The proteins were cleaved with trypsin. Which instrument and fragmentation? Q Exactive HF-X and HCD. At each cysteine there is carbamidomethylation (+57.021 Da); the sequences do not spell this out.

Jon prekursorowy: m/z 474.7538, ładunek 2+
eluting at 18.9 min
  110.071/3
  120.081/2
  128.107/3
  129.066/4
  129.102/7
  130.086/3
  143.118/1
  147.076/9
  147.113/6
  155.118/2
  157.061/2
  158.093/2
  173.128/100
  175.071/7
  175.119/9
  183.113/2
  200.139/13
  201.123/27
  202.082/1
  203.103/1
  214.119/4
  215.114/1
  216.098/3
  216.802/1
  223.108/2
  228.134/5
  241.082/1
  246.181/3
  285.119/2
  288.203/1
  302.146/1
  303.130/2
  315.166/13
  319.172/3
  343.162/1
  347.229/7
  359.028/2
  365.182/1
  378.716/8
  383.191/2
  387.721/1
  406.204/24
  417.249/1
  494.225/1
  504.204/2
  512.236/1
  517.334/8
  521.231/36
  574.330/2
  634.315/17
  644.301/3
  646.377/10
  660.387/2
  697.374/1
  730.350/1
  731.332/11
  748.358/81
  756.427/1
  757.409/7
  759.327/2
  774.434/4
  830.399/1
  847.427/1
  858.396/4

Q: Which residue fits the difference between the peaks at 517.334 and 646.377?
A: The gap is 129.043, which matches glutamate (E), residue mass 129.043.

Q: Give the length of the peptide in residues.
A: 9 residues long.

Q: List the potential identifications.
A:
* SSQEGITVK (prob. 99%)

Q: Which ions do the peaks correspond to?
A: 646.377: y6; 147.076: a2; 517.334: y5; 378.716: y7-H2O²⁺; 129.102: y1-H2O; 347.229: y3; 175.071: b2; 757.409: y7-NH3; 147.113: y1; 774.434: y7; 130.086: y1-NH3; 246.181: y2; 285.119: b3-H2O; 303.130: b3; 157.061: b2-H2O; 387.721: y7²⁺; 756.427: y7-H2O

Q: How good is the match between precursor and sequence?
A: The calculated m/z comes out at 474.7535, for an error of +0.7 ppm.

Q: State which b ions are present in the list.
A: b2 and b3.